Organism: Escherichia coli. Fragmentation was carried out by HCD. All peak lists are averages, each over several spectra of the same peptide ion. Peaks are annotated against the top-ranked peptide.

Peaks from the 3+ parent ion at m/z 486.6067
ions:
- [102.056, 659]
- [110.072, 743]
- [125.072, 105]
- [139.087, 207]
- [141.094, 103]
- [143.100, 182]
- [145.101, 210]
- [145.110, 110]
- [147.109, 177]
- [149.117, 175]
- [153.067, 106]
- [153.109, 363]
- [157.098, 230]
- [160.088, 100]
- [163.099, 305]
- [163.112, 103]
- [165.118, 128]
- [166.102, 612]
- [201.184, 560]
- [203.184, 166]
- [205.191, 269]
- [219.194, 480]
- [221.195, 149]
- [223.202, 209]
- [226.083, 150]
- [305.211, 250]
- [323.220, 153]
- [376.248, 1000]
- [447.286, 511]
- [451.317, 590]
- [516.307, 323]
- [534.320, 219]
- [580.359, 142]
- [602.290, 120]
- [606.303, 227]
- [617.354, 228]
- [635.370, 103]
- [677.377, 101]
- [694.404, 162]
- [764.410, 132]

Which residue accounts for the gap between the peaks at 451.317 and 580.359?
A difference of 129.042 is observed; it matches glutamate (E), residue mass 129.043.

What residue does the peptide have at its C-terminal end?
Lysine, i.e. K.

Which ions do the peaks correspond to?
E immonium: 102.056
tag ion: 305.211
b1: 376.248
b2: 447.286
y1: 451.317
b3-H2O: 516.307
b3: 534.320
y2: 580.359
b4-H2O: 617.354
b4: 635.370
y3-NH3: 677.377
y3: 694.404
b5: 764.410

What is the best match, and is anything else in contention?
(itraq8)-AASTENEK(itraq8)
Confidence: almost certain, 99%

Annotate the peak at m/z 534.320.
The ion observed at m/z 534.320 is b3. It represents the first 3 residues (AAS), charge 1+.